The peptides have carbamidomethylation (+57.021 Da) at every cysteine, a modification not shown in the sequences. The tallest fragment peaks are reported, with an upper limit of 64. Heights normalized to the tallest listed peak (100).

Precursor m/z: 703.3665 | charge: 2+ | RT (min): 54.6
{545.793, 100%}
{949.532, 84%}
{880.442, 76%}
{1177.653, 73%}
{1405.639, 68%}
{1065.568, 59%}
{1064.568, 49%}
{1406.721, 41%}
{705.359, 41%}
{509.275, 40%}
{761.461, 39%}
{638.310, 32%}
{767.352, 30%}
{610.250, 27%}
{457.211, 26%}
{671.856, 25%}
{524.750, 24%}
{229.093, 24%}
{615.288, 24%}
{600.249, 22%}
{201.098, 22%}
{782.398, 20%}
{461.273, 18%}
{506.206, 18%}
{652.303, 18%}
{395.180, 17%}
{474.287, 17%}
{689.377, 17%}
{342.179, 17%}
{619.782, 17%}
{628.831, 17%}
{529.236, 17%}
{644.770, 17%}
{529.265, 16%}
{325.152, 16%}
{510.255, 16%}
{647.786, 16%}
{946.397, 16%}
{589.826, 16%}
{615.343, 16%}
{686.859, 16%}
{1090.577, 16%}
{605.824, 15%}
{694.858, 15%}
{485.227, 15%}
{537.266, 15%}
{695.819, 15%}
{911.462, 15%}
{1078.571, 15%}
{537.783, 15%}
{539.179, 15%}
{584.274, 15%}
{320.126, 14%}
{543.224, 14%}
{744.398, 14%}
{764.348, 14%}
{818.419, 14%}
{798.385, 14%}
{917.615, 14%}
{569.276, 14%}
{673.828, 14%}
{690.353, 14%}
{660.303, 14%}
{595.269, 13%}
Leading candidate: NNIDTSPIYQLK
Certainty: highly likely, 90%
Lower-ranked matches: none found
PTMs: none
Bonds covered: 4 of 11
Ion assignments: 761.461 (y6), 949.532 (y8), 1064.568 (y9), 1177.653 (y10), 229.093 (b2), 342.179 (b3), 457.211 (b4), 325.152 (b3-NH3), 201.098 (a2), 694.858 (prec-NH3++), 1065.568 (y9 isotope)

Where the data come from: Biological source: Flavobacterium johnsoniae. Sample conditions: medium: CYE medium. Proteins were cut into peptides with trypsin. Spectra from timsTOF Pro.